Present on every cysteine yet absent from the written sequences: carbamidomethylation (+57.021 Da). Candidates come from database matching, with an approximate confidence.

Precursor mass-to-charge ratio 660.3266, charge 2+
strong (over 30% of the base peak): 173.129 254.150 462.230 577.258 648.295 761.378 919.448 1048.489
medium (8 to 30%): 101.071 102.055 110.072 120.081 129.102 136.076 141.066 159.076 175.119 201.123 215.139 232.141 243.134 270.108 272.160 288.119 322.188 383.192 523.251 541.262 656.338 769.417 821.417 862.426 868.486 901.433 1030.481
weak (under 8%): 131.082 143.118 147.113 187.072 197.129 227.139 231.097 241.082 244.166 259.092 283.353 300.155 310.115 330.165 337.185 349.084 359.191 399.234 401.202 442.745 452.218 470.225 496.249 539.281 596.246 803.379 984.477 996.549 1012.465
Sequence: ASLEGTLADTEGR
Match confidence: confident
Next best: none
Modified residues: none; Calculated monoisotopic mass: 1318.6365 Da; Error: +1.6 ppm; Share of listed intensity explained: 74%; Organism: Dicentrarchus labrax; Neutral mass: 1318.639 Da; Order not fixed by the main ion series: A1-S2, T10-E11
Identified fragments:
919.45	y9
648.30	y6
254.15	b3-H2O
462.23	y4
761.38	y7
577.26	y5
1048.49	y10
173.13	internal SL-CO
232.14	y2
243.13	internal LE
159.08	b2
862.43	y8
102.06	immonium E
215.14	internal TL
175.12	y1
1030.48	y10-H2O
201.12	internal SL
901.43	y9-H2O
270.11	internal EGT-H2O
272.16	b3
141.07	b2-H2O
541.26	b6-H2O
288.12	internal EGT
383.19	b4-H2O
187.07	internal EG
330.17	internal SLE
300.16	internal LEG
244.17	a3
131.08	a2
401.20	b4
231.10	internal TE
197.13	internal TL-H2O
Probably mixed in: RELQELVQYPVEHPDK (3+, m/z 660.68): y1 147.11, y3 359.19, b3 399.23, y4 496.25, b5 656.34, b6 769.42, y7 821.42, b7 868.49, y8 984.48, b8 996.55

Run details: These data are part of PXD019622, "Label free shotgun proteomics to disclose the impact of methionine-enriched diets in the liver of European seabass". The sample was taken from Dicentrarchus labrax. Recorded for this sample: material: liver; time: 85 days of feeding. Enzyme used for proteolysis: trypsin. Instrument for these spectra: Q Exactive.